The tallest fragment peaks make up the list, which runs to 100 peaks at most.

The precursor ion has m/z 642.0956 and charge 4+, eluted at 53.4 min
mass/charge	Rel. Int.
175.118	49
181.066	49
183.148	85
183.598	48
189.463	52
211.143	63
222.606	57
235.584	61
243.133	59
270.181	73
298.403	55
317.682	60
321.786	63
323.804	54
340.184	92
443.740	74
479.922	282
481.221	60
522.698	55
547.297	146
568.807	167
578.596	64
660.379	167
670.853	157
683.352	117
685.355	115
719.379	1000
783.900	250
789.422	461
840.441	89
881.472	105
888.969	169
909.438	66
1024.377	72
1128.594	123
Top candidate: [Carbamidomethyl]-SRFVIEPLEPGFGYTLGNSLRR - very low, 35%; or other - medium, 65%
Explained peaks: {"175.118": "y1", "183.148": "PL-CO internal", "211.143": "PL internal", "243.133": "IE internal", "340.184": "IEP internal", "443.740": "b7++", "479.922": "y13+++", "547.297": "b4", "568.807": "y10++", "660.379": "b5", "670.853": "y12++", "719.379": "y13++", "783.900": "y14++", "789.422": "b6", "840.441": "y15++", "888.969": "y16++", "1128.594": "b9"}

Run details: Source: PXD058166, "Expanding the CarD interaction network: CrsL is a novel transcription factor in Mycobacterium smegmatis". Derived from Mycolicibacterium smegmatis. For digestion, trypsin was used. Instrument = Orbitrap Fusion Lumos; fragmentation = HCD.